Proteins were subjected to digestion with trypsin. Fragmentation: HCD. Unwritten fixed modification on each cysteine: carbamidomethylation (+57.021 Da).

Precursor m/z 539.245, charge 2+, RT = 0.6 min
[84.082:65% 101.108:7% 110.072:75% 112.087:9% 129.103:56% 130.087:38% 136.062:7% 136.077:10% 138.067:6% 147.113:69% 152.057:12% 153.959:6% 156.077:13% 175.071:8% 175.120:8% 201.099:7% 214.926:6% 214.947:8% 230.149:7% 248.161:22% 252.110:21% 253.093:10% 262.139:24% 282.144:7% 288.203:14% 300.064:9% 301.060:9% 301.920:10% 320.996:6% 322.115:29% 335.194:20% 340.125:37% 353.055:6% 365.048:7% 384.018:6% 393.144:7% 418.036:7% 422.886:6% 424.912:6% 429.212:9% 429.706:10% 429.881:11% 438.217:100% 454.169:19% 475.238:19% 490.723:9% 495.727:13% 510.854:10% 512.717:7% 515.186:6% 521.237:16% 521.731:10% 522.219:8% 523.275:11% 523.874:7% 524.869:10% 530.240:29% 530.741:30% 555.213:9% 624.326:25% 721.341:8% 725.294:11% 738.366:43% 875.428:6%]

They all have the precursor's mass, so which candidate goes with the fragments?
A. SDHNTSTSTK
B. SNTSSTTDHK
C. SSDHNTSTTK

Candidate A: SDHNTSTSTK. Series b and y, matched ions: 13 for A, 2 for B and 4 for C.

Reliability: 99%
Annotation:
147.113 → y1
248.161 → y2
335.194 → y3
523.275 → y5
262.139 → y5²⁺
624.326 → y6
738.366 → y7
875.428 → y8
438.217 → y8²⁺
495.727 → y9²⁺
340.125 → b3
454.169 → b4
555.213 → b5
129.103 → y1-H2O
130.087 → y1-NH3
230.149 → y2-H2O
721.341 → y7-NH3
429.212 → y8-H2O²⁺
429.706 → y8-NH3²⁺
322.115 → b3-H2O
725.294 → b7-H2O
175.071 → a2
530.240 → precursor-H2O²⁺
252.110 → internal-HN
253.093 → internal-DH
84.082 → imm K-NH3
101.108 → imm K
110.072 → imm H
530.741 → precursor-H2O²⁺ M+1